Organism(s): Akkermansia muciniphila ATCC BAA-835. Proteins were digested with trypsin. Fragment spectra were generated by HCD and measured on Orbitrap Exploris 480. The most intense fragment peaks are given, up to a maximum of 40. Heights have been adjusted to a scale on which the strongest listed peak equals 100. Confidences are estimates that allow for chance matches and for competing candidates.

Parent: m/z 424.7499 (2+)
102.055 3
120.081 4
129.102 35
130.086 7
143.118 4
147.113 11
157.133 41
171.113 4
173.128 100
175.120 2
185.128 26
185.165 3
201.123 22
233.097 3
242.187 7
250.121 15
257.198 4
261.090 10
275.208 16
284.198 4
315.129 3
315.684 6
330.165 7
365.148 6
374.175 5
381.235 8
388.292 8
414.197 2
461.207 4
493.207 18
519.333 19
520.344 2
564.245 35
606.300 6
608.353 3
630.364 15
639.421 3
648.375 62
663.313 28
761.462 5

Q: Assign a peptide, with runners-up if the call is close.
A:
  SLEMIKK, probability 99%

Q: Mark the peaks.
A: 102.055: imm. E | 129.102: y1-H2O | 130.086: y1-NH3 | 147.113: y1 | 173.128: a2 | 201.123: b2 | 233.097: int(EM-CO) | 242.187: int(IK) | 257.198: y2-H2O | 261.090: int(EM) | 275.208: y2 | 315.684: y5-H2O++ | 330.165: b3 | 374.175: int(LEM) | 381.235: y6++ | 388.292: y3 | 461.207: b4 | 519.333: y4 | 630.364: y5-H2O | 648.375: y5 | 761.462: y6

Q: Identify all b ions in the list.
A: b2, b3 and b4.

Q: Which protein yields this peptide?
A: Glycosyl transferase family 2 (Amuc_1582, B2ULL5), residues 50 to 56.